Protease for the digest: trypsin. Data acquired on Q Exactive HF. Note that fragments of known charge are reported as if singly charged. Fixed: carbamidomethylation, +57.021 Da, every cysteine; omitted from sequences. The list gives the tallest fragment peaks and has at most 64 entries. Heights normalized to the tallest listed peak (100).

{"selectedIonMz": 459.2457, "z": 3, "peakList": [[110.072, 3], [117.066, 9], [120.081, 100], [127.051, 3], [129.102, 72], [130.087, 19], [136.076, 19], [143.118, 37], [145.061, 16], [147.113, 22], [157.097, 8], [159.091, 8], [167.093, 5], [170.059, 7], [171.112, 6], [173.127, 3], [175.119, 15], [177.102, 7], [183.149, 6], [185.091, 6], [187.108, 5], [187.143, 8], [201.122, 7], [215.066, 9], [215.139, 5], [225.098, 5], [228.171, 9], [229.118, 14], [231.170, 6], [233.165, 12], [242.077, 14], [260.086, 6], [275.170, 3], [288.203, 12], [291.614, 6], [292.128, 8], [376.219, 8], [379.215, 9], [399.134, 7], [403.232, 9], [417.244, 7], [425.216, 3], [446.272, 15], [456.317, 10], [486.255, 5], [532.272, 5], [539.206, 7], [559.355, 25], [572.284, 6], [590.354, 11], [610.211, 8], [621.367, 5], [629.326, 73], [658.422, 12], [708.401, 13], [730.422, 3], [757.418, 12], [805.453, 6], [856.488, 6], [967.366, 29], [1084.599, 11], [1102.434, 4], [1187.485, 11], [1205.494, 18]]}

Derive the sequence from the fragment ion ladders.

A precursor at m/z 459.2457 with charge 3+ means a neutral mass of 1374.715 Da.

y ladder, read from the C-terminal end, beginning with water plus a proton (19.018):
y1 175.119: +156.101 = R
y2 288.203: +113.084 = L/I
y3 417.244: +129.041 = E
y4 532.272: +115.028 = D
y5 629.326: +97.054 = P
y6 757.418: +128.092 = K
y7 856.488: +99.070 = V
y9 1084.599: +228.111 = perhaps D + L/I, or E + V, or M + P (order unknown)
What remains between the final y ion and the whole peptide (MH+)? 291.12 = perhaps Q + Y (order unknown)

b series, read from the N-terminus, starting from a proton (1.007):
b2 145.061: +144.054 = perhaps G + S (order unknown)
b3 292.128: +147.067 = F

Sequence with mass gaps: <gap 144.054>F<gap 228.111>VKPDELR. Each L may be isoleucine.

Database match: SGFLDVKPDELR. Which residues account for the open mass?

- SG: calculated 144.053, observed 144.054
- LD: calculated 228.111, observed 228.111
The whole peptide comes to 1374.714 Da, against 1374.715 measured.

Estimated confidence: confident
Fragment annotation: 175.119 -> y1 +R; 288.203 -> y2 +L; 417.244 -> y3 +E; 532.272 -> y4 +D; 629.326 -> y5 +P; 757.418 -> y6 +K; 379.215 -> y6++; 856.488 -> y7 +V; 1084.599 -> y9 +LD; 145.061 -> b2 +SG; 292.128 -> b3 +F; 127.051 -> b2-H2O; 117.066 -> a2; 120.081 -> immonium F